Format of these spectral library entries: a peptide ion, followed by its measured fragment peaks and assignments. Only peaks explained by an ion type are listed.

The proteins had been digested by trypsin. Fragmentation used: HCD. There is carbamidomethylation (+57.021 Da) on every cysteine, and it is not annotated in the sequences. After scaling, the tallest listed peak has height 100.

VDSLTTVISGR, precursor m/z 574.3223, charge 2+
175.119 20 y1
187.108 23 a2
215.102 30 b2
284.124 22 b3-H2O
302.135 34 b3
319.172 17 y3
397.208 10 b4-H2O
432.257 26 y4
531.325 21 y5
565.318 12 p-H2O++
632.376 48 y6
733.422 100 y7
846.502 12 y8
933.534 42 y9
1048.557 20 y10
Chance of being right: 0.99

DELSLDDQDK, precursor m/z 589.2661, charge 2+
101.071 11 imm(Q)
102.055 26 imm(E)
129.103 29 y1-H2O
130.086 19 y1-NH3
147.113 37 y1
217.082 82 a2
245.077 100 b2
262.140 8 y2
316.149 18 internal-SLD
373.172 13 y3-NH3
390.199 10 y3
458.222 9 y8-H2O++
505.222 18 y4
620.253 31 y5
733.335 31 y6
820.368 89 y7
915.439 11 y8-H2O
933.450 35 y8
Chance of being right: 0.99

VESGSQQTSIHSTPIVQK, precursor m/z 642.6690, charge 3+
101.071 11 imm(Q)
102.055 15 imm(E)
110.072 16 imm(H)
129.102 45 y1-H2O
147.113 18 y1
201.124 100 a2
229.117 66 b2
257.161 14 y2-H2O
258.146 19 y2-NH3
275.172 17 y2
374.242 13 y3
584.378 26 y5
669.872 11 y12++
772.455 16 y7
805.932 10 y15++
806.428 13 y15++ isotope
840.428 10 y16-H2O++
840.942 11 y16-NH3++
849.446 34 y16++
886.402 28 b9-H2O
904.958 13 y17-H2O++
909.525 22 y8
1109.622 12 y10
1210.682 12 y11
Chance of being right: 0.99